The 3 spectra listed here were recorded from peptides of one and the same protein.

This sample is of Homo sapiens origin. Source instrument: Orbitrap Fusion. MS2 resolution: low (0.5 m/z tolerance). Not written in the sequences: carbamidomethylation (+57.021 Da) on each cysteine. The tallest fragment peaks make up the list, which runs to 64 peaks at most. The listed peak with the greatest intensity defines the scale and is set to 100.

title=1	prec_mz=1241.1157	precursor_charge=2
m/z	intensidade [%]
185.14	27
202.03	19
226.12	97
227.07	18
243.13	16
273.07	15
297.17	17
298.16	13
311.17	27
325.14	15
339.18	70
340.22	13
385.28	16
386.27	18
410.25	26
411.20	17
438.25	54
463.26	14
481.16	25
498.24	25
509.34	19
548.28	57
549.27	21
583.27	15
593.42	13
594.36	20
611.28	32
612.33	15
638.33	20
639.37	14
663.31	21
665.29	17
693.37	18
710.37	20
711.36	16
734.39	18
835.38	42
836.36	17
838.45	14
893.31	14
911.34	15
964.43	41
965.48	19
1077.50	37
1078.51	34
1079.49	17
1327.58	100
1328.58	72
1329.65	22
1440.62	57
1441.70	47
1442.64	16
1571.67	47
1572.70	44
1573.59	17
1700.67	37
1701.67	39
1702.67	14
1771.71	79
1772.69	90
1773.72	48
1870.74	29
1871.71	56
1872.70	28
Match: SNAPQIVAEMLSYLETADYSIR[Label:13C(6)15N(4)]
P(correct): 0.99
Interpreted peaks: 185.14 -> y1, 202.03 -> b2, 273.07 -> b3, 298.16 -> y2, 385.28 -> y3, 481.16 -> b5-NH3, 498.24 -> b5, 548.28 -> y4, 549.27 -> y4 isotope, 583.27 -> a6, 594.36 -> b6-NH3, 611.28 -> b6, 612.33 -> b6 isotope, 663.31 -> y5, 693.37 -> b7-NH3, 710.37 -> b7, 734.39 -> y6, 835.38 -> y7, 836.36 -> y7 isotope, 893.31 -> b9-NH3, 964.43 -> y8, 965.48 -> y8 isotope, 1077.50 -> y9, 1327.58 -> y11, 1328.58 -> y11 isotope, 1440.62 -> y12, 1441.70 -> y12 isotope, 1571.67 -> y13, 1572.70 -> y13 isotope, 1700.67 -> y14, 1701.67 -> y14 isotope, 1771.71 -> y15, 1772.69 -> y15 isotope, 1870.74 -> y16

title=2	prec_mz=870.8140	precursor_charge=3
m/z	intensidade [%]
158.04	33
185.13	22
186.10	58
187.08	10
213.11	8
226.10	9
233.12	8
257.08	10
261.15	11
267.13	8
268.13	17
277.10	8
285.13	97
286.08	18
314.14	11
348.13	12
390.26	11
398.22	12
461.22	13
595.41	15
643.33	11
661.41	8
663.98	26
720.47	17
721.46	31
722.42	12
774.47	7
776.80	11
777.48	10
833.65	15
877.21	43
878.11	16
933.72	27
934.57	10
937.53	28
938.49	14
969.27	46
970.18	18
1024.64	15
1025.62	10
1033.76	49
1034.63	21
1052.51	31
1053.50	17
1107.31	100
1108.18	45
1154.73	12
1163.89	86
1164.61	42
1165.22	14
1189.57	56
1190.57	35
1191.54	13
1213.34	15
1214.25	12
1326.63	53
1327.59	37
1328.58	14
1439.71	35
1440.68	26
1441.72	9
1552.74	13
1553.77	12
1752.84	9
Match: NAVLFEAISLIIHHDSEPNLLVR[Label:13C(6)15N(4)]
P(correct): 0.99
Interpreted peaks: 158.04 -> a2, 185.13 -> y1, 186.10 -> b2, 257.08 -> a3, 267.13 -> b3-H2O or y2-NH3, 268.13 -> b3-NH3, 285.13 -> b3, 398.22 -> b4, 595.41 -> y10++, 643.33 -> b12++, 663.98 -> y11++, 720.47 -> y12++, 721.46 -> y6, 722.42 -> y6 isotope, 833.65 -> y14++, 877.21 -> y15++, 933.72 -> y16++, 937.53 -> y8, 938.49 -> y8 isotope, 969.27 -> y17++, 1024.64 -> y18-H2O++, 1033.76 -> y18++, 1052.51 -> y9, 1053.50 -> y9 isotope, 1107.31 -> y19++, 1154.73 -> y20-H2O++, 1163.89 -> y20++, 1164.61 -> b21++, 1189.57 -> y10, 1190.57 -> y10 isotope, 1213.34 -> y21++, 1326.63 -> y11, 1327.59 -> y11 isotope, 1439.71 -> y12, 1440.68 -> y12 isotope, 1552.74 -> y13, 1553.77 -> y13 isotope, 1752.84 -> y15

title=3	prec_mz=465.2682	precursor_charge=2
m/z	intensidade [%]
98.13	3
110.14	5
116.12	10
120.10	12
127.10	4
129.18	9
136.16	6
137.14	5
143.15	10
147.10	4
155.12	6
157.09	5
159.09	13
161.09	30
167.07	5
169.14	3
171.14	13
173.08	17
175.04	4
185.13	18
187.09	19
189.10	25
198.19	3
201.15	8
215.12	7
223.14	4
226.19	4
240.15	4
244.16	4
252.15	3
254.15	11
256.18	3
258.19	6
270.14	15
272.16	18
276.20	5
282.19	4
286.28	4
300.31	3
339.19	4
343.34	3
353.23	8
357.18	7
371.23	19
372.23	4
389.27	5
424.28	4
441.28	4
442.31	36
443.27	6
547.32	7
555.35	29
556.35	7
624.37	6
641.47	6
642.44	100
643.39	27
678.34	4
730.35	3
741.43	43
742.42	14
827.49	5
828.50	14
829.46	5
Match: TSVSLAVSR[Label:13C(6)15N(4)]
P(correct): 0.99
Interpreted peaks: 161.09 -> a2, 171.14 -> b2-H2O, 185.13 -> y1, 189.10 -> b2, 254.15 -> y2-H2O, 270.14 -> b3-H2O, 272.16 -> y2, 353.23 -> y3-H2O, 357.18 -> b4-H2O, 371.23 -> y3, 372.23 -> y3 isotope, 424.28 -> y4-H2O, 442.31 -> y4, 443.27 -> y4 isotope, 555.35 -> y5, 556.35 -> y5 isotope, 624.37 -> y6-H2O, 642.44 -> y6, 643.39 -> y6 isotope, 741.43 -> y7, 742.42 -> y7 isotope, 828.50 -> y8, 829.46 -> y8 isotope

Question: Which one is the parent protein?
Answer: AP-2 complex subunit alpha-2 (AP2A2, O94973).

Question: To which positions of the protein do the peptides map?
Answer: TSVSLAVSR (224-232), NAVLFEAISLIIHHDSEPNLLVR (306-328), SNAPQIVAEMLSYLETADYSIR (399-420).

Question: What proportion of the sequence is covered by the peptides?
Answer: 54 of 939 residues, which is 6%.